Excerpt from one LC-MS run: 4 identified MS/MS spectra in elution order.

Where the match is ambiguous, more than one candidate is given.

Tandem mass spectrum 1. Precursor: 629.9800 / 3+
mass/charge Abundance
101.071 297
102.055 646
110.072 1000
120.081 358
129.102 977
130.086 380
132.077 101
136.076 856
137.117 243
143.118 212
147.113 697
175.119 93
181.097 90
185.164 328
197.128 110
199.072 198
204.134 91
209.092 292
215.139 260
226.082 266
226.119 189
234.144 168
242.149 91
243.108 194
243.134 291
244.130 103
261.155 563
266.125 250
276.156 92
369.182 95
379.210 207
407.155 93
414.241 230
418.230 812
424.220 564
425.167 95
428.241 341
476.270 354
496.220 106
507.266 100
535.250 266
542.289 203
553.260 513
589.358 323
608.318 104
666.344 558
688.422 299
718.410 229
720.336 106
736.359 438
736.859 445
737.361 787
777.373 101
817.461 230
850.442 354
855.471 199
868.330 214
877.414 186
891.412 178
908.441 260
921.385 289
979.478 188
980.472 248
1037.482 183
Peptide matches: {"LQHQTELENQLEYNK at M+1": 0.90}
Share of listed intensity explained: 58% | Bond coverage: 12 of 14
Labelled peaks:
101.071 immonium Q
102.055 immonium E
110.072 immonium H
129.102 y1-H2O+
130.086 y1-NH3+
136.076 immonium Y
147.113 y1+
215.139 int. EL-CO
242.149 b2+
243.108 int. NQ
243.134 int. EL
244.130 y2-NH3+
261.155 y2+
266.125 int. QH
369.182 b6++
379.210 b3+
407.155 int. EYN
424.220 y3+
507.266 b4+
535.250 y4-H2O+
553.260 y4+
608.318 b5+
666.344 y5+
720.336 b6-NH3+
737.361 b6+
777.373 y6-NH3+
850.442 b7+
891.412 y7-NH3+
908.441 y7+
979.478 b8+
1037.482 y8+

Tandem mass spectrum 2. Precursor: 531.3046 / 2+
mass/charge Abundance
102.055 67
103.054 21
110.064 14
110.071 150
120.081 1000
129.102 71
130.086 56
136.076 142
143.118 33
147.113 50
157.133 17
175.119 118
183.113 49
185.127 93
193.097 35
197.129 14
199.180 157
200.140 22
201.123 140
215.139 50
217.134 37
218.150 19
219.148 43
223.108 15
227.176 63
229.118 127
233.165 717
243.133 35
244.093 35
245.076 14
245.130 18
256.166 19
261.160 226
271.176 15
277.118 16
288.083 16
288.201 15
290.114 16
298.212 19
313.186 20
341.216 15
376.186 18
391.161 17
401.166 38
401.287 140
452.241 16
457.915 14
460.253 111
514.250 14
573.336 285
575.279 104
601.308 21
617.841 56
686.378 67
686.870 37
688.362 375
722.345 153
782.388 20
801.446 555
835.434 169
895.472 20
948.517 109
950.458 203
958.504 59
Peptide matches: {"LFLDGDILR": 0.90}
Share of listed intensity explained: 64% | Bond coverage: 7 of 8
Labelled peaks:
120.081 immonium F
175.119 y1+
199.180 int. IL-CO
201.123 int. LD-CO
227.176 int. IL
229.118 int. LD
233.165 a2+
261.160 b2+
271.176 y2-NH3+
288.083 int. DGD
288.201 y2+
376.186 int. FLD
401.166 int. LDGD
401.287 y3+
573.336 y5+
688.362 y6+
801.446 y7+
948.517 y8+

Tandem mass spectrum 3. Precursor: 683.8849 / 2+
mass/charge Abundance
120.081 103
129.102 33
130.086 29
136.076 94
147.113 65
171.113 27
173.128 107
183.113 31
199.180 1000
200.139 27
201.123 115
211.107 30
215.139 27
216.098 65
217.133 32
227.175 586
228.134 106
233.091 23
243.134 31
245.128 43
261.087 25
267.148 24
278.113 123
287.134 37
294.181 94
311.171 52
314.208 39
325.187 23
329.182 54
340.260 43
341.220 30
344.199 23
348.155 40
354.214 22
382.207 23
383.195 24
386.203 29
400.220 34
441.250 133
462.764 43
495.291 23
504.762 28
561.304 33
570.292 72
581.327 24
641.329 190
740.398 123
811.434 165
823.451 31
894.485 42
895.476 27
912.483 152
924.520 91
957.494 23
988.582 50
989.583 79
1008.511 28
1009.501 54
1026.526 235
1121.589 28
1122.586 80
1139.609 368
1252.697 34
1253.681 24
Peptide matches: {"IILNTAVAEFFK at M+1": 0.90}
Share of listed intensity explained: 76% | Bond coverage: 11 of 11
Labelled peaks:
120.081 immonium F
129.102 y1-H2O+
130.086 y1-NH3+
147.113 y1+
171.113 int. AV
199.180 a2+
200.139 int. LN-CO
216.098 int. NT
227.175 b2+
228.134 int. LN
287.134 int. NTA
294.181 y2+
311.171 int. LNT-H2O
329.182 int. LNT
340.260 b3+
341.220 int. ILN
348.155 int. AEF
386.203 int. NTAV
400.220 int. LNTA
441.250 y3+
504.762 y9-H2O++
561.304 y10-H2O++
570.292 y4+
641.329 y5+
740.398 y6+
811.434 y7+
912.483 y8+
1008.511 y9-H2O+
1009.501 y9-NH3+
1026.526 y9+
1121.589 y10-H2O+
1122.586 y10-NH3+
1139.609 y10+
1252.697 y11+

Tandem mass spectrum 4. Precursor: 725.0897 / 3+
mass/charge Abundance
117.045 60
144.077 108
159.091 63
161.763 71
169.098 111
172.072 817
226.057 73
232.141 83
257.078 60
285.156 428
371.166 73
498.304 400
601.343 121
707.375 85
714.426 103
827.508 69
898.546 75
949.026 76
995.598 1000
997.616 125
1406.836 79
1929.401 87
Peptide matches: {"[Carbamyl]-QIIQQNPSLLPALLQQIGR": 0.90}
Share of listed intensity explained: 81% | Bond coverage: 8 of 18
Labelled peaks:
144.077 a1+
169.098 int. PA
172.072 b1+
232.141 y2+
285.156 b2+
371.166 int. QQN
498.304 y9++
601.343 y5+
714.426 y6+
827.508 y7+
898.546 y8+
995.598 y9+

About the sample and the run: Derived from Homo sapiens. Proteolysis was carried out with trypsin. Ions fragmented via HCD.